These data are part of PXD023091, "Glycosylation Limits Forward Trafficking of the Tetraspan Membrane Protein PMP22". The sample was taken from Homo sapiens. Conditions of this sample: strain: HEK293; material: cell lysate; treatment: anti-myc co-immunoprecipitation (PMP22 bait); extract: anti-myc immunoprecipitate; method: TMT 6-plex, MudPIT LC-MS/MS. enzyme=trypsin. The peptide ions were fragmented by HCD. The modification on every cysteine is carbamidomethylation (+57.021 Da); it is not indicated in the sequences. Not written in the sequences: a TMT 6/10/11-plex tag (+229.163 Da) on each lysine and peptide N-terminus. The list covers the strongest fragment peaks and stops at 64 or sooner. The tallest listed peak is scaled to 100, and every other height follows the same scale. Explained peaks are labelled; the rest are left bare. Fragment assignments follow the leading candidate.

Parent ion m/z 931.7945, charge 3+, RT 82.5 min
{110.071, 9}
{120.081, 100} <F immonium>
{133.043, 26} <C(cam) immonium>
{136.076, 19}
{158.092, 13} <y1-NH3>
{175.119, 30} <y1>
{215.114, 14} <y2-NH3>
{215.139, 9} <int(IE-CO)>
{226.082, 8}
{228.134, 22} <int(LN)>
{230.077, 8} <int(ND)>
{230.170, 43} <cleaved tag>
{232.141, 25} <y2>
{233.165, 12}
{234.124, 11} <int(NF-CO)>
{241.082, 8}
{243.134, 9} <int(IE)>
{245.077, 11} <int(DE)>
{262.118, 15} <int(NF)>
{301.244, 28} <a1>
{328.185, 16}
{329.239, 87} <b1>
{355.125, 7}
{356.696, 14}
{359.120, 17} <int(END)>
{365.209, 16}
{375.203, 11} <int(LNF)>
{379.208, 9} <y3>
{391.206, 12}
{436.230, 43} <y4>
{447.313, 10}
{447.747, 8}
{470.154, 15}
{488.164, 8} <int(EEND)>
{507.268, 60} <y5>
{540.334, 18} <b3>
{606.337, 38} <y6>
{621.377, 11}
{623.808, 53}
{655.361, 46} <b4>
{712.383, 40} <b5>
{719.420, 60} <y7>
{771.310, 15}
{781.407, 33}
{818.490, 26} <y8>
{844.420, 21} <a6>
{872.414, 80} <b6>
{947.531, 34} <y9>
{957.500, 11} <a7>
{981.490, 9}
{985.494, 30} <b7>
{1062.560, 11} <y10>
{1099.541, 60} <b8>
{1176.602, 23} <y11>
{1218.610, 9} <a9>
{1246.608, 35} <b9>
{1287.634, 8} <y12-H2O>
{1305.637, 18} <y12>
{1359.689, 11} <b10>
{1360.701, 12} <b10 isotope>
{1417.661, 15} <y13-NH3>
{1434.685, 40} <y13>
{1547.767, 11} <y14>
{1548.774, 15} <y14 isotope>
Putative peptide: VPNDGCLNFIEENDEVLVAGFGR, 0.99
Molecular formula: C119[13C]4H190N31[15N]O40S
Calculated mass: 2792.3642 Da
Mass error: -0.9 ppm
Intensity explained: 82%
Source protein: Small ribosomal subunit protein uS12 (RPS23, P62266)
Residues: 85-107
Taxon: Homo sapiens
Precursor neutral mass: 2792.362 Da
Specificity: one end was not made by the enzyme